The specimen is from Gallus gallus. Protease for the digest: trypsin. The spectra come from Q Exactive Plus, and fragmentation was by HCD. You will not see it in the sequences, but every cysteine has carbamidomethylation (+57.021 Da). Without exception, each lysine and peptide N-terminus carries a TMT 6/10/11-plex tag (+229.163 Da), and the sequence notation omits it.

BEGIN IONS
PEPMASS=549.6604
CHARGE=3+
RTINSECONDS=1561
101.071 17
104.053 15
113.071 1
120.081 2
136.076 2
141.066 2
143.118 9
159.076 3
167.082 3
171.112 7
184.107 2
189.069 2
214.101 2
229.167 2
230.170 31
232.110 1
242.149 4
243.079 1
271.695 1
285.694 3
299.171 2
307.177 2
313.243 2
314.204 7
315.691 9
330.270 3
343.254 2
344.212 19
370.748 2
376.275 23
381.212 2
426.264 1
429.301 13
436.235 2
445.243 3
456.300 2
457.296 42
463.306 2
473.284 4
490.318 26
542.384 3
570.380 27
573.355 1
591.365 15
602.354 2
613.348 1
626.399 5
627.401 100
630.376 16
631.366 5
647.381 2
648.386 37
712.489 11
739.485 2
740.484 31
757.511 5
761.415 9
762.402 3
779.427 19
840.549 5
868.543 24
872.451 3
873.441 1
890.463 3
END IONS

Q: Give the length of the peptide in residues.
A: Its length is 11 residues.

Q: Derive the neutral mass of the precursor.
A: 1645.959 Da, where the mass equals 3 times (m/z − 1.00728).

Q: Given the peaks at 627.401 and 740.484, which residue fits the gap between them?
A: The spacing comes out at 113.083. That corresponds to leucine or isoleucine (L/I), residue mass 113.084.

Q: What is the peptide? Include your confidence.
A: NIIGLQMGTNK (0.99)

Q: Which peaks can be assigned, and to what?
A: y1 +K (376.275), y2 +N (490.318), y3 +T (591.365), y4 +G (648.386), y5 +M (779.427), b1 +N (344.212), b2 +I (457.296), b3 +I (570.380), b4 +G (627.401), b5 +L (740.484), b6 +Q (868.543), y3-18 (573.355), y4-18 (630.376), y4-17 (631.366), y4-18^2 (315.691), y5-18 (761.415), y5-17 (762.402), y5-18^2 (381.212), y6-17 (890.463), y6-18^2 (445.243), a2 (429.301), a3 (542.384), a5 (712.489), a6 (840.549), int. GT-18 (141.066), int. IG-28 (143.118), int. GT (159.076), int. IG (171.112), int. MG (189.069), int. LQ (242.149), int. GLQ (299.171), imm Q (101.071), imm M (104.053), intact tag (230.170)

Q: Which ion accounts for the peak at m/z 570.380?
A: The ion at m/z 570.380 is b3, corresponding to the first 3 residues (NII), charge 1+.

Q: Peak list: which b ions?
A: b1, b2, b3, b4, b5 and b6.

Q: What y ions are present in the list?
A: y1, y2, y3, y4 and y5.